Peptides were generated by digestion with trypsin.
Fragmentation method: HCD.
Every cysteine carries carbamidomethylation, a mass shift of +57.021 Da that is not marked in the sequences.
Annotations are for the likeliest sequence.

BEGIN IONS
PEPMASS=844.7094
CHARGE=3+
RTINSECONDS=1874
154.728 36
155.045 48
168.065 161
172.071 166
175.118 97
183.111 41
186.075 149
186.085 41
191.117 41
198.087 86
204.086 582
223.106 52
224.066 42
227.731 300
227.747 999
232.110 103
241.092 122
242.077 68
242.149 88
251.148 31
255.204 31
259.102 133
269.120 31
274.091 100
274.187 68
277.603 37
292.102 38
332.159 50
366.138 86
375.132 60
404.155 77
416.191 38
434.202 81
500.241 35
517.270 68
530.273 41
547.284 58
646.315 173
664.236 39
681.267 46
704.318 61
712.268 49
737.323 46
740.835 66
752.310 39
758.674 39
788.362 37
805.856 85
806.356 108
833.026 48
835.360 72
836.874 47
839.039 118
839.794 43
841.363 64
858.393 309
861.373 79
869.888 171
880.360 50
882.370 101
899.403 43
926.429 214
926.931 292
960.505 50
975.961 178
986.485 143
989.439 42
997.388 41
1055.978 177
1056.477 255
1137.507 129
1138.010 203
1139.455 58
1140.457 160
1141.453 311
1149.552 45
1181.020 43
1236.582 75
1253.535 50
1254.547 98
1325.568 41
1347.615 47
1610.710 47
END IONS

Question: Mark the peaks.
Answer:
175.118: y1
274.187: y2
517.270: y4
646.315: y5
858.393: y7
986.485: y8
1149.552: y9
1236.582: y10
1610.710: y13
805.856: y13²⁺
869.888: y14²⁺
926.429: y15²⁺
975.961: y16²⁺
1055.978: y17²⁺
1137.507: y18²⁺
758.674: y18³⁺
1181.020: y19²⁺
172.071: b2
259.102: b3
681.267: b6
500.241: y4-NH3
841.363: y7-NH3
1347.615: y11-NH3
861.373: y14-NH3²⁺
155.045: b2-NH3
241.092: b3-H2O
242.077: b3-NH3
404.155: b4-H2O
664.236: b6-NH3
839.039: precursor-NH3³⁺
375.132: internal-QMD
806.356: y13²⁺ isotope
926.931: y15²⁺ isotope
1056.477: y17²⁺ isotope
1138.010: y18²⁺ isotope

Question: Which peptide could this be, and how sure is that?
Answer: NGSYCVLQMDQSYKPDENEVR (0.99)